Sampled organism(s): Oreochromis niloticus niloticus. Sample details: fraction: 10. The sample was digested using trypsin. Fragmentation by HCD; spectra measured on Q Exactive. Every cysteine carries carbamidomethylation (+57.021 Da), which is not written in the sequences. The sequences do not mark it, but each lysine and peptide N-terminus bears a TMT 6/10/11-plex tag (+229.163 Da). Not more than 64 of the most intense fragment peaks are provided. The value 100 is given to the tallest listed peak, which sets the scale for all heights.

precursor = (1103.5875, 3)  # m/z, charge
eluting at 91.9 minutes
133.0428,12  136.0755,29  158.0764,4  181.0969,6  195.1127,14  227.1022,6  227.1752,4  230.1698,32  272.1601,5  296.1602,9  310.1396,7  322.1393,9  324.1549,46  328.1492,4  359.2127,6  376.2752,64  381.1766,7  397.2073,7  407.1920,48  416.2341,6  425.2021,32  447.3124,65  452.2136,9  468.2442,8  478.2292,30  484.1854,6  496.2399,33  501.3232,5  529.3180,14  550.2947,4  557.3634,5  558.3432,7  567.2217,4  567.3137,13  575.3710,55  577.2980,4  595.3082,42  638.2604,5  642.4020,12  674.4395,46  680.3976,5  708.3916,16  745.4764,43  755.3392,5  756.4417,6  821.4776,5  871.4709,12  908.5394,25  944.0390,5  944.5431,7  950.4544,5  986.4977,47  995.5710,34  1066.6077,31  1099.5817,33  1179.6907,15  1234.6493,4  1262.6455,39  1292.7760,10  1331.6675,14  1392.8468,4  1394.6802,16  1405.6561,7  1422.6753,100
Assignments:
y1 376.2752
y2 447.3124
y3 575.3710
y4 674.4395
y5 745.4764
y6 908.5394
y7 995.5710
y8 1066.6077
y9 1179.6907
y10 1292.7760
y16^2 944.0390
b1 359.2127
b2 416.2341
b3 529.3180
b4 642.4020
b5 756.4417
b6 871.4709
b7 986.4977
b8 1099.5817
b9 1262.6455
b10 1422.6753
y3-18 557.3634
y3-17 558.3432
b10-17 1405.6561
a3 501.3232
a9 1234.6493
a10 1394.6802
int PP 195.1127
int PE 227.1022
int IL 227.1752
int TAV 272.1601
int PET-18 310.1396
int ASY 322.1393
int PPE 324.1549
int PET 328.1492
int PPET 425.2021
int CPPE 484.1854
int PPETA 496.2399
int PPETAV 595.3082
imm. C(cam) 133.0428
imm. Y 136.0755
intact tag 230.1698
y16^2 iso1 944.5431
Top hit: EGILNDDIYCPPETAVLLASYAVQAK
Chance of being right: 0.99
Modified residues: only the fixed ones; Theoretical neutral mass: 3307.7416 Da; Cleavages seen: 20 of 25; From protein: Moesin a (MSN, A0A669F777); Protein positions: 138-163; Protein's organism: Oreochromis niloticus; Neutral mass: 3307.741 Da